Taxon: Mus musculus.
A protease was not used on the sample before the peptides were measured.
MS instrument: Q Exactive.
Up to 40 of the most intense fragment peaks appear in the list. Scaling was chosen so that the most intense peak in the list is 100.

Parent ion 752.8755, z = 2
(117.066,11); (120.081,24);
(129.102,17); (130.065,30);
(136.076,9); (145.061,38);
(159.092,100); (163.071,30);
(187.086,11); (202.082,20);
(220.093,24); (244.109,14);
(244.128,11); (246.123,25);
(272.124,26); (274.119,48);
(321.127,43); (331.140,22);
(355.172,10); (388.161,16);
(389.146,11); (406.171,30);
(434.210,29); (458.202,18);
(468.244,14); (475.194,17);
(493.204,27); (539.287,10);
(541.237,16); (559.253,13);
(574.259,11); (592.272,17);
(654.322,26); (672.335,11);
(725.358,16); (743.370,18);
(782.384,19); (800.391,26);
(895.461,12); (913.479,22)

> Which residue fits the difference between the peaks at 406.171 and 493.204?
Between the peaks lies a gap of 87.033, matching serine (S), for which the residue mass is 87.032.

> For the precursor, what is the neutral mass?
1503.736 Da, which is the difference m/z − 1.00728 multiplied by 2.

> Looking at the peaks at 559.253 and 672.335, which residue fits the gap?
The interval measures 113.082 and matches leucine or isoleucine (L/I), residue mass 113.084.

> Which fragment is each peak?
159.092: imm. W
274.119: SW internal
145.061: a2
163.071: y2
406.171: y4
493.204: y5
800.391: b8
272.124: b3
654.322: b6-H2O
246.123: SW-CO internal
220.093: y3
913.479: b9
331.140: SWG internal
202.082: y3-H2O
782.384: b8-H2O
458.202: b4
743.370: b7
592.272: y6
475.194: y5-H2O
541.237: b5-H2O
388.161: y4-H2O
725.358: b7-H2O
244.109: WG internal
559.253: b5
895.461: b9-H2O
244.128: a3
672.335: b6
574.259: y6-H2O

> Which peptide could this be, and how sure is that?
DGVWTLAGIVSWGSG (prob. 99%)

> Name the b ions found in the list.
b3, b4, b5, b6, b7, b8 and b9.